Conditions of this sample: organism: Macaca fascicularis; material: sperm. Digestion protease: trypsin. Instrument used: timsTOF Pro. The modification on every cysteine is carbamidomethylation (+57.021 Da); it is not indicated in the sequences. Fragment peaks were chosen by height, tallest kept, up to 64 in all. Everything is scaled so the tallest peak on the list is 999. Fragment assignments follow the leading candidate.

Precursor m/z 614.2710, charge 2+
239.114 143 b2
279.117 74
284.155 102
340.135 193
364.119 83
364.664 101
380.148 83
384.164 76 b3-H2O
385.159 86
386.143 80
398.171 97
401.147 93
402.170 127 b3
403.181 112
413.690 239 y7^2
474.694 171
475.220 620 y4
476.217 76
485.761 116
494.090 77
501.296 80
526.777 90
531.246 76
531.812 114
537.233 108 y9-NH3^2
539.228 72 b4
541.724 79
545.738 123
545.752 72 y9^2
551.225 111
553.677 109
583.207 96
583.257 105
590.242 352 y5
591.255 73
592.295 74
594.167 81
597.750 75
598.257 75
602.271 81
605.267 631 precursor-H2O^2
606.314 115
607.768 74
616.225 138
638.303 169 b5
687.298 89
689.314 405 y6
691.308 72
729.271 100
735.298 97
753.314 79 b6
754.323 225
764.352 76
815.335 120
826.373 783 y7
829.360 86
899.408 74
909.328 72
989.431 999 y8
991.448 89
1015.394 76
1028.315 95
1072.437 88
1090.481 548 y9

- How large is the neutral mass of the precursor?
  Neutral mass: 1226.527 Da; formula: (m/z − 1.00728) × 2.

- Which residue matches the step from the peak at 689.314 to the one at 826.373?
  With a residue mass of 137.059, histidine (H) matches the gap of 137.059.

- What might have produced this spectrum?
  HTYHVDANDR (confident, 99%)